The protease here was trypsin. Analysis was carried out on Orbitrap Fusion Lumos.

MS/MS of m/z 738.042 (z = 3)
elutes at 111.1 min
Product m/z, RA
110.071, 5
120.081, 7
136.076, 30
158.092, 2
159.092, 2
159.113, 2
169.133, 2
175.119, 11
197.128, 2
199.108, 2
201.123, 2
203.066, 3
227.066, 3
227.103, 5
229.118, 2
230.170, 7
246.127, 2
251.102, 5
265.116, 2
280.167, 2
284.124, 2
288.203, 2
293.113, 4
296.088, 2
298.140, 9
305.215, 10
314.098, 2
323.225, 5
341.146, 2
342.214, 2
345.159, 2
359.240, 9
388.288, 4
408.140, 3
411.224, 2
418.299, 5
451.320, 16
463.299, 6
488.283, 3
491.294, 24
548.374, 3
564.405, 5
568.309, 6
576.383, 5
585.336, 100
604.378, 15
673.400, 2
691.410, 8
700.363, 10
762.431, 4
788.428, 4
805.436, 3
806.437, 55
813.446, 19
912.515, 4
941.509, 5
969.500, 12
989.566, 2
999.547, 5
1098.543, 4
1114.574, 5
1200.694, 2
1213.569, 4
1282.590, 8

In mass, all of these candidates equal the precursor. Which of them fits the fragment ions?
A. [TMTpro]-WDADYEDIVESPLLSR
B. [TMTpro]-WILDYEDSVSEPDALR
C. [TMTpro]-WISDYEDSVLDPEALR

[TMTpro]-WISDYEDSVLDPEALR, candidate C. How many b and y ions does each candidate match? 2 for A, 6 for B and 17 for C.

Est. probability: 99%
Peak assignments: 136.076: imm(Y), 158.092: y(1)-NH3, 159.092: imm(W), 175.119: y(1), 199.108: int PE-CO, 201.123: int IS, 203.066: int SD, 227.103: int PE, 229.118: int LD, 265.116: int YE-CO, 288.203: y(2), 293.113: int YE, 298.140: int PEA, 305.215: cleaved tag, 342.214: y(3)-NH3, 359.240: y(3), 408.140: int DYE, 411.224: int PEAL, 463.299: a(1), 488.283: y(4), 491.294: b(1), 568.309: y(5)-NH3, 576.383: a(2), 585.336: y(5), 604.378: b(2), 673.400: b(3)-H2O, 691.410: b(3), 700.363: y(6), 788.428: b(4)-H2O, 806.437: b(4), 813.446: y(7), 912.515: y(8), 941.509: a(5), 969.500: b(5), 999.547: y(9), 1098.543: b(6), 1114.574: y(10), 1213.569: b(7), 1282.590: b(8)-H2O